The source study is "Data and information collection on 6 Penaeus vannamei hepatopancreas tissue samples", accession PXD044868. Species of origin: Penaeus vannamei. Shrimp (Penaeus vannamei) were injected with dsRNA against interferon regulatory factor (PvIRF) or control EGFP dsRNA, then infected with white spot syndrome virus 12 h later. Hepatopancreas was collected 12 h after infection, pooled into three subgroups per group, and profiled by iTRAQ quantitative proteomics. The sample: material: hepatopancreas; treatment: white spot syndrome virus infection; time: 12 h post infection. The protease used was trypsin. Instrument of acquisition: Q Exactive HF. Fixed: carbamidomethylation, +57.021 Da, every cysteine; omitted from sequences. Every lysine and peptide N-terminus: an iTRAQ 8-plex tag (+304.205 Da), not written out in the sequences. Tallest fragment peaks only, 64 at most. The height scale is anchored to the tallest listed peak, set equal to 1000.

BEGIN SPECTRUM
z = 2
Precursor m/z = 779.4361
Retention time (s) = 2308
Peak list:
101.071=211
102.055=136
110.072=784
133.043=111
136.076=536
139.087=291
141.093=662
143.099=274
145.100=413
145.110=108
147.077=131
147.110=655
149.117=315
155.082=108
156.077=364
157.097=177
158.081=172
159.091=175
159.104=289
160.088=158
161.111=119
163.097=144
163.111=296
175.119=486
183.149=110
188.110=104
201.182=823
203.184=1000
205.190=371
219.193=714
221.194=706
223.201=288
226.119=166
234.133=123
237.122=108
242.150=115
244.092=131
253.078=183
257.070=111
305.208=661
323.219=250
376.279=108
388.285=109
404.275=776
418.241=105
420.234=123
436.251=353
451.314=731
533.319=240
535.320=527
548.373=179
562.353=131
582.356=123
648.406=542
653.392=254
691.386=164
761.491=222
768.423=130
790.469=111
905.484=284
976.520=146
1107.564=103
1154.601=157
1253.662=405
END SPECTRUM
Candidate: VESAVDAMK (prob. 0.99)
Molecular formula: C53[13C]14H116N16[15N]2O21S
Intensity explained: 22%
Cleavages seen: 7 of 8
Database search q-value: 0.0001
Protein: Putative acid sphingomyelinase-like phosphodiesterase 3b (C7M84_006065, A0A3R7QRD7)
Organism: Penaeus vannamei
Cleavage: one end was not made by the enzyme
Residues the ladder does not order: S3-A4
Ion assignments: 102.06 is E immonium, 305.21 is intact tag, 376.28 is a1, 404.28 is b1, 451.31 is y1, 533.32 is b2, 582.36 is y2, 653.39 is y3, 691.39 is b4, 768.42 is y4, 790.47 is b5, 905.48 is b6, 976.52 is b7, 1107.56 is b8, 1154.60 is y8